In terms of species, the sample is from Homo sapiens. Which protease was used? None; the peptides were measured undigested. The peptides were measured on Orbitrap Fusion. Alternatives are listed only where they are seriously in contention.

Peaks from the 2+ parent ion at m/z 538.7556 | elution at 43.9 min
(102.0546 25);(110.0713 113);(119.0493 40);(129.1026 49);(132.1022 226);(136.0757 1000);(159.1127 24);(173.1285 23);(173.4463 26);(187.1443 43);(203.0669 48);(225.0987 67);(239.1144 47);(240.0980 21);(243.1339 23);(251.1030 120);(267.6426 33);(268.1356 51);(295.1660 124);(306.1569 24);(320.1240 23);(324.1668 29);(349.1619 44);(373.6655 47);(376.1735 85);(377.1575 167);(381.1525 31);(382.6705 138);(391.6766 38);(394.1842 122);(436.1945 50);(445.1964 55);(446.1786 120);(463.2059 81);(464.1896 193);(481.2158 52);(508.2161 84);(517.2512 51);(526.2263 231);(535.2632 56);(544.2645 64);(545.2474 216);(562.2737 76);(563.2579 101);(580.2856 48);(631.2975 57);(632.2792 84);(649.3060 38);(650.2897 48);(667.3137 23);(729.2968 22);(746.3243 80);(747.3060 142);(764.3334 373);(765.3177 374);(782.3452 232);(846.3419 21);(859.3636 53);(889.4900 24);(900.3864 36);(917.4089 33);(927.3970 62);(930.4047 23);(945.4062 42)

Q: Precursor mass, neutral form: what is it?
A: M = (m/z − 1.00728) × 2 = 1075.497 Da.

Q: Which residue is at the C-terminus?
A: Leucine or isoleucine [L/I].

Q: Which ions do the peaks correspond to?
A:
mz,ion
132.1022,y1 +L
295.1660,y2 +Y
394.1842,b3 +QQH
481.2158,b4 +S
580.2856,b5 +V
667.3137,b6 +S
782.3452,b7 +D
391.6766,b7^2
945.4062,b8 +Y
239.1144,b2-H2O
240.0980,b2-NH3
376.1735,b3-H2O
377.1575,b3-NH3
463.2059,b4-H2O
464.1896,b4-NH3
562.2737,b5-H2O
563.2579,b5-NH3
649.3060,b6-H2O
650.2897,b6-NH3
764.3334,b7-H2O
765.3177,b7-NH3
382.6705,b7-H2O^2
927.3970,b8-H2O
917.4089,a8
203.0669,int(SD)
225.0987,int(HS)
306.1569,int(HSV-H2O)
324.1668,int(HSV)
110.0713,imm. H
136.0757,imm. Y

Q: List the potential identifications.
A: QQHSVSDYL
Est. probability: 99%

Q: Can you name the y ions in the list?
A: y1 and y2.